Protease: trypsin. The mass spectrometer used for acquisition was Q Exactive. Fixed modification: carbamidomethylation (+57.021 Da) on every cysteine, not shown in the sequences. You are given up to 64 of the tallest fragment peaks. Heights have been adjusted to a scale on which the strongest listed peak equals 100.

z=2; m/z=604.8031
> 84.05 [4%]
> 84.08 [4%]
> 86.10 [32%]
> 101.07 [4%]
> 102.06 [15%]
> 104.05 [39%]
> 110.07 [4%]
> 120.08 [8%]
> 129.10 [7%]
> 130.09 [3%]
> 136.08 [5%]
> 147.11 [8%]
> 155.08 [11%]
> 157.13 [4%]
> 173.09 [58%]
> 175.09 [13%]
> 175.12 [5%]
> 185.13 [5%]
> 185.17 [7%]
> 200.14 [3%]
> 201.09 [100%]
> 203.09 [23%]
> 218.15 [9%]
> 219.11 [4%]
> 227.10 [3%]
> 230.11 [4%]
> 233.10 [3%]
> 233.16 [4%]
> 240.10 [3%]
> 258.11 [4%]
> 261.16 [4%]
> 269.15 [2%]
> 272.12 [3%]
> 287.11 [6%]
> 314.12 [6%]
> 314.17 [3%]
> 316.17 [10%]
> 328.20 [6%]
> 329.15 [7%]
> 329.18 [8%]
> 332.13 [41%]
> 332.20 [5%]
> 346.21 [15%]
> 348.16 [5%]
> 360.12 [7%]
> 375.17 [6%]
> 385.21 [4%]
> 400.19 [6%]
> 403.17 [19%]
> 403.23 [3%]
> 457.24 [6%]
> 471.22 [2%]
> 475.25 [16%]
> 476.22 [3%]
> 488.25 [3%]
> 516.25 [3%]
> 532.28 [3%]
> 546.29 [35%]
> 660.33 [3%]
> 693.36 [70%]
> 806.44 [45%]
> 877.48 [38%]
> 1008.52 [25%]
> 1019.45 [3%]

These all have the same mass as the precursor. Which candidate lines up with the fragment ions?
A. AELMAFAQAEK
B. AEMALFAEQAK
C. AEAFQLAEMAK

Option: B; peptide: AEMALFAEQAK.

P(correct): 99%
Assigned peaks:
84.05 immonium E-H2O
84.08 immonium K-NH3
86.10 immonium L/I
101.07 immonium Q
102.06 immonium E
104.05 immonium M
120.08 immonium F
129.10 y_1-H2O
130.09 y_1-NH3
147.11 y_1
157.13 int(AL-CO)
173.09 a_2
175.09 int(MA-CO)
185.13 int(AL)
200.14 y_2-H2O
201.09 b_2
203.09 int(MA)
218.15 y_2
219.11 int(FA)
230.11 int(EQ-CO)
233.16 int(LF-CO)
240.10 int(EQ-H2O)
258.11 int(EQ)
261.16 int(LF)
314.12 b_3-H2O
316.17 int(MAL)
328.20 y_3-H2O
329.15 int(AEQ)
329.18 y_3-NH3
332.13 b_3
332.20 int(ALF)
346.21 y_3
348.16 int(FAE)
375.17 a_4
400.19 int(AEQA)
403.17 b_4
403.23 int(ALFA)
457.24 y_4-H2O
475.25 y_4
476.22 int(FAEQ)
488.25 a_5
516.25 b_5
546.29 y_5
693.36 y_6
806.44 y_7
877.48 y_8
1008.52 y_9